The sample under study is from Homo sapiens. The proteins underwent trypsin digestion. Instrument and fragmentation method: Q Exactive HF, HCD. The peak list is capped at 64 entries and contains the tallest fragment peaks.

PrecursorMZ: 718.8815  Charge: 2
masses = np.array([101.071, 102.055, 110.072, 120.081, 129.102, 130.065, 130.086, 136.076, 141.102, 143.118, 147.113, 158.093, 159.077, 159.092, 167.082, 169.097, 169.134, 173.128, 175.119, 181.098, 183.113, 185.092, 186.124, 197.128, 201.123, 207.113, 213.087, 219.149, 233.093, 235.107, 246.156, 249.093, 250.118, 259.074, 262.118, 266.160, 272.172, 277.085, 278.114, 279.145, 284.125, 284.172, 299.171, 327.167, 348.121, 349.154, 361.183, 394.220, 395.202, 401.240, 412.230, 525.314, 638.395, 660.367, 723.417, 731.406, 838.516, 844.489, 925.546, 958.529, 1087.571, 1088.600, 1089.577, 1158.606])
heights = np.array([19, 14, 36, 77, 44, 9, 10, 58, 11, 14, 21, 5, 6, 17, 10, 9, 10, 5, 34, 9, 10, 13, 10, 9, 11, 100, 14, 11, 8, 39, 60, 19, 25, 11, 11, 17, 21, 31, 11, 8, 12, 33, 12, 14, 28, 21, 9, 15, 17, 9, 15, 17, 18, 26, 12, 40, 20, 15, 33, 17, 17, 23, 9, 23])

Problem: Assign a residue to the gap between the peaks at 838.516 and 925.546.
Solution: With a residue mass of 87.032, serine (S) matches the gap of 87.030.

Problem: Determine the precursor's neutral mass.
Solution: Taking the proton mass 1.00728 off the m/z and then multiplying by 2 gives 1435.748 Da.

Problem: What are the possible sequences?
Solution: SFNYSSLLIQHK
Reliability: 99%

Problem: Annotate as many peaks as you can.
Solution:
  101.071 Imm-Q
  110.072 Imm-H
  120.081 Imm-F
  129.102 y1-H2O
  130.086 y1-NH3
  136.076 Imm-Y
  147.113 y1
  173.128 int(SL-CO)
  183.113 int(SL-H2O)
  201.123 int(SL)
  207.113 a2
  235.107 b2
  250.118 int(NY-CO)
  262.118 int(FN)
  266.160 y2-H2O
  278.114 int(NY)
  284.172 y2
  349.154 b3
  394.220 y3-H2O
  395.202 y3-NH3
  401.240 int(SSLL)
  412.230 y3
  525.314 y4
  638.395 y5
  838.516 y7
  925.546 y8
  1088.600 y9

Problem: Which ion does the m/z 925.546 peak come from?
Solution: The annotation at m/z 925.546 is y8, which stands for the last 8 residues (SSLLIQHK), charge 1+.

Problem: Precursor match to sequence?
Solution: A theoretical m/z of 718.8803 puts the error at +1.7 ppm.